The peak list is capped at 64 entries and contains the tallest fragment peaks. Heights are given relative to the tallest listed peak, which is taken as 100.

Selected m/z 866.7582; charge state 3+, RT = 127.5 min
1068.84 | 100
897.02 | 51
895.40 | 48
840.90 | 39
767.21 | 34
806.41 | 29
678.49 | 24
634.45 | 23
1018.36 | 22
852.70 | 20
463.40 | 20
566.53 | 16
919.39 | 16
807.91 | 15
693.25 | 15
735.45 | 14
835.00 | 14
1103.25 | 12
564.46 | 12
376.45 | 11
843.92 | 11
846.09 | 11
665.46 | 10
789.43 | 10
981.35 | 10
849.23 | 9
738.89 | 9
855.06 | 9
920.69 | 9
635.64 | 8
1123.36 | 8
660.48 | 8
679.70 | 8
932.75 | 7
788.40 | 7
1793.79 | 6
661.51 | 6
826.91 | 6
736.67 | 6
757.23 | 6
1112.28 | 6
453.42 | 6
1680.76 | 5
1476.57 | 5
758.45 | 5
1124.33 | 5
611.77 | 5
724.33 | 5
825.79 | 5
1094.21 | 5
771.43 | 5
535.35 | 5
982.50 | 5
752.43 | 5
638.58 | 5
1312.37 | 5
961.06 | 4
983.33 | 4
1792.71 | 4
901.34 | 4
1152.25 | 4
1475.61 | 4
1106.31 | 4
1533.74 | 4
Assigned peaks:
mz,ion
376.45,y1
463.40,y2
535.35,b3
564.46,y3
634.45,b4
635.64,b4 isotope
660.48,y4-18
678.49,y4
735.45,b5
767.21,b11^2
789.43,y5-17
806.41,y5
852.70,y12^2
895.40,b6
897.02,b13^2
932.75,y13^2
961.06,b14^2
1018.36,b15^2
1068.84,b16^2
1103.25,b17-18^2
1106.31,y16^2
1112.28,b17^2
1475.61,b10
Assignment: (+229.16)-ASFVTC(+57.02)PC(+57.02)C(+57.02)YGFIQNTSK(+229.16)
Match confidence: 99%
Runners-up: none close
Matched intensity: 59%; Bond coverage: 12 of 17; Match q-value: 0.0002; Source protein: Glutathione S-transferase C-terminal domain-containing protein (GSTCD, Q8NEC7); Organism: Homo sapiens; Measured neutral mass: 2597.253 Da; Order not shown by the fragments: A1-S2, P7-Y10, F12-I13

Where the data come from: Organism: Homo sapiens. Experimental condition: run type: fraction series; material: hiPSC-derived pancreatic endocrine cells and adult pancreatic islets (mixed in TMT pool); extract: basic pH reversed-phase peptide fraction. Proteins were proteolysed with trypsin. Peptides were fragmented with CID and the spectra were recorded on Orbitrap Fusion. MS2 resolution: low (0.5 m/z tolerance).